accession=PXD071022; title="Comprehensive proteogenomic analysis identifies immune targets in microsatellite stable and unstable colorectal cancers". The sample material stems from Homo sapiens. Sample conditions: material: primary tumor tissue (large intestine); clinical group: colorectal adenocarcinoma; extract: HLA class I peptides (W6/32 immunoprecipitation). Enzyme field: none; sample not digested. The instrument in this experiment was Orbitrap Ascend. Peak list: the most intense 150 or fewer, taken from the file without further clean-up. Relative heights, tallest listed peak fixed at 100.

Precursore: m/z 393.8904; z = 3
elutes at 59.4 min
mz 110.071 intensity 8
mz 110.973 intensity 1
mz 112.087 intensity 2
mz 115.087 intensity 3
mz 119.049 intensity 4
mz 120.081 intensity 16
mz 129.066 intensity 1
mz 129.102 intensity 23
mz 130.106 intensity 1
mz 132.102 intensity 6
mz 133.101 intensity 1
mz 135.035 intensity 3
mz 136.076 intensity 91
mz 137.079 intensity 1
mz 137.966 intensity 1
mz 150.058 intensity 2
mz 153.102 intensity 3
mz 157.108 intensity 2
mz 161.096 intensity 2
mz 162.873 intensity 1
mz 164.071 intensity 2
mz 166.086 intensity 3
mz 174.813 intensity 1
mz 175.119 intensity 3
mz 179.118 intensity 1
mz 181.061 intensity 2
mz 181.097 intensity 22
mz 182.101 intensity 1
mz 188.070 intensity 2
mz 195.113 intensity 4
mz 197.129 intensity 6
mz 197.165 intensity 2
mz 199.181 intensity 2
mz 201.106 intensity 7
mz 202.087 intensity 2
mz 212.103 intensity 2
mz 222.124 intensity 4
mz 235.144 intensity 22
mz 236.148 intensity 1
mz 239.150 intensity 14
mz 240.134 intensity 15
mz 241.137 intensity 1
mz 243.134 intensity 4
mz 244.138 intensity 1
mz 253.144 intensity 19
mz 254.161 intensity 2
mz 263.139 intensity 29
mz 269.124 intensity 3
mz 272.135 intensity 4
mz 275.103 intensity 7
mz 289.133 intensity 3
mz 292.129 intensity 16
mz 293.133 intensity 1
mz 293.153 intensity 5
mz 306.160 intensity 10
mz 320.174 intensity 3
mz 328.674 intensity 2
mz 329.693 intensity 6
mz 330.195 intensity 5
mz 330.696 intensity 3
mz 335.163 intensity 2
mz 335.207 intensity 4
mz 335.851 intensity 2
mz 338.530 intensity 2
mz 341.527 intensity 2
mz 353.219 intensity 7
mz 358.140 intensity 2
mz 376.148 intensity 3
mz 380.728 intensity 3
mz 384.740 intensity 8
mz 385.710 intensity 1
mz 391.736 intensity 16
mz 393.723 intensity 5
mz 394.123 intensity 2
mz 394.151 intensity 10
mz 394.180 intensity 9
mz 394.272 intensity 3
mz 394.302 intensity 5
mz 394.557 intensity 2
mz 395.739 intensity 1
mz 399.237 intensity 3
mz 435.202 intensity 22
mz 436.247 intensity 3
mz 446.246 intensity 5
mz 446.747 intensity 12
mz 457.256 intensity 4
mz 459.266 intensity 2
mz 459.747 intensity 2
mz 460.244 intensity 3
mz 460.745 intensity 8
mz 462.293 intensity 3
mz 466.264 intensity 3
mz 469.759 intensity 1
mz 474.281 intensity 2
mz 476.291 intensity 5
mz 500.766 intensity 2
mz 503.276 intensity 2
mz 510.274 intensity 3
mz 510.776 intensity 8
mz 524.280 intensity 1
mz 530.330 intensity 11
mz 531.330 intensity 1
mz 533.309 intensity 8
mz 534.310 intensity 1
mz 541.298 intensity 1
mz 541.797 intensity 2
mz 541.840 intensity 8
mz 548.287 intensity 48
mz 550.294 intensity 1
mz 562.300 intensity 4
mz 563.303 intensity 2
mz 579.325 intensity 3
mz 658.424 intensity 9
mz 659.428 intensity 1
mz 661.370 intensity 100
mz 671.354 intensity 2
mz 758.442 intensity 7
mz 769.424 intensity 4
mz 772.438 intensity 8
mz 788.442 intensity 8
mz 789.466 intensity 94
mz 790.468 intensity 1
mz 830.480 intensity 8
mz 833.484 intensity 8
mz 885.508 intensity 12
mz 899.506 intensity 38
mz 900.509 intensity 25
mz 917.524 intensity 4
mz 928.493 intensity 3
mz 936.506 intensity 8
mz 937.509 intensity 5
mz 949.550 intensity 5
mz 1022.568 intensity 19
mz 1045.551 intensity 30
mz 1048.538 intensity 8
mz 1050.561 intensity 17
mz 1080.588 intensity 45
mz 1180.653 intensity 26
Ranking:
#1 VYQKLLERM (very strong)
Mods: none
Theoretical neutral mass: 1178.6482 Da
Precursor mass error: +1.0 ppm
Matched intensity: 49%
Bond coverage: 8 of 8
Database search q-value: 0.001
Protein's organism: Homo sapiens
Ion assignments: R-NH3 immonium at 112.087 | Y immonium at 136.076 | Y immonium iso1 at 137.079 | y1 at 150.058 | a2 at 235.144 | a2 iso1 at 236.148 | internal LE at 243.134 | internal LE iso1 at 244.138 | b2 at 263.139 | y2-NH3 at 289.133 | internal YQ at 292.129 | internal YQ iso1 at 293.133 | y2 at 306.160 | internal LER at 399.237 | y3 at 435.202 | y7++ at 459.266 | internal YQKL at 533.309 | internal YQKL iso1 at 534.310 | y4 at 548.287 | y5 at 661.370 | y6-NH3 at 772.438 | y6 at 789.466 | y6 iso1 at 790.468 | y7-H2O at 899.506 | y7-H2O iso1 at 900.509 | y7 at 917.524 | y8 at 1080.588